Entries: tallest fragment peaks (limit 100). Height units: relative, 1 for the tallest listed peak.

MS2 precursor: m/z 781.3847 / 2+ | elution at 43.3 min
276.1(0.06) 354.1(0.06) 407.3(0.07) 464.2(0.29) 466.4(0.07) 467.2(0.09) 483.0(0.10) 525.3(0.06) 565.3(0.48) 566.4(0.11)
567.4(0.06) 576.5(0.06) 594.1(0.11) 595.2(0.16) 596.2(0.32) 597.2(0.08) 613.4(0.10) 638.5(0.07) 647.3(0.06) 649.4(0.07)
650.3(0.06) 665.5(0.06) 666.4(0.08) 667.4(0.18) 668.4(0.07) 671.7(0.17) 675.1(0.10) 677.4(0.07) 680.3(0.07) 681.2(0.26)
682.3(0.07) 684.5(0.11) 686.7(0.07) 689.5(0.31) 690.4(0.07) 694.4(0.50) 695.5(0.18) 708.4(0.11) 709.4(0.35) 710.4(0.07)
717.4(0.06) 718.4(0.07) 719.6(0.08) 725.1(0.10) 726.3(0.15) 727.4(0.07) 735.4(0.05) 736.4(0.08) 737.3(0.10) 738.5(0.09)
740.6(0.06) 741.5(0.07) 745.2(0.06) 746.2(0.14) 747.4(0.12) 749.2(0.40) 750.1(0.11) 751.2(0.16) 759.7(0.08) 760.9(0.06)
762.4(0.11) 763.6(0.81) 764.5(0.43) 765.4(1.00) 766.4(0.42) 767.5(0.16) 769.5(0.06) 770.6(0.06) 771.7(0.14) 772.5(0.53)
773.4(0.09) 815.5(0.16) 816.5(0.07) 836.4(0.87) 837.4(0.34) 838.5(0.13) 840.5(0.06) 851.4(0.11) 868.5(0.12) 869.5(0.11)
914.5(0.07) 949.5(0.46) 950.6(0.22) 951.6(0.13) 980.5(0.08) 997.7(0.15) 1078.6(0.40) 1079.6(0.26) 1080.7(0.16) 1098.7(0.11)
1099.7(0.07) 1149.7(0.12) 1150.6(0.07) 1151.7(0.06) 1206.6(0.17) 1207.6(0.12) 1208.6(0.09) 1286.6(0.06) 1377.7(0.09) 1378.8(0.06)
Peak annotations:
276.1,y(2) +TR
407.3,y(3) +M
464.2,y(4) +G
565.3,y(5) +T
694.4,y(6) +E
765.4,y(7) +A
836.4,y(8) +A
949.5,y(9) +L
1078.6,y(10) +E
1149.7,y(11) +A
1206.6,y(12) +G
1377.7,y(14) +GN
689.5,y(14)^2+
613.4,b(7)
726.3,b(8) +L
868.5,b(10) +AA
1098.7,b(12) +ET
1286.6,b(14) +GM
677.4,y(6)-NH3
467.2,b(6)-NH3
596.2,b(7)-NH3
708.4,b(8)-H2O
709.4,b(8)-NH3
851.4,b(10)-NH3
980.5,b(11)-NH3
769.5,a(9)
840.5,a(10)
772.5,precursor-H2O^2+
566.4,y(5) isotope
597.2,b(7)-NH3 isotope
695.5,y(6) isotope
710.4,b(8)-NH3 isotope
727.4,b(8) isotope
766.4,y(7) isotope
837.4,y(8) isotope
950.6,y(9) isotope
1079.6,y(10) isotope
1099.7,b(12) isotope
1150.6,y(11) isotope
1207.6,y(12) isotope
1378.8,y(14) isotope
ID: AIGNGAELAAETGMTR
Match probability: 99%
Close rivals: n/a
Modifications: none; Matched intensity: 57%; Bond coverage: 12 of 15; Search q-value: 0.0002; Neutral mass: 1560.755 Da; Order not shown by the fragments: A1-I2, G3-N4, T15-R16

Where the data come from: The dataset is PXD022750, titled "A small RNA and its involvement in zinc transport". The biological material was derived from Haloferax volcanii. Sample conditions: strain: H66; genotype: wild type; material: cells; extract: cytosolic fraction; medium: Hv-Ca medium with uracil; time: exponential phase (OD650 0.6-0.74). Protease for the digest: trypsin. Setup: LTQ Orbitrap Velos, CID. Fragment tolerance: 0.5 m/z.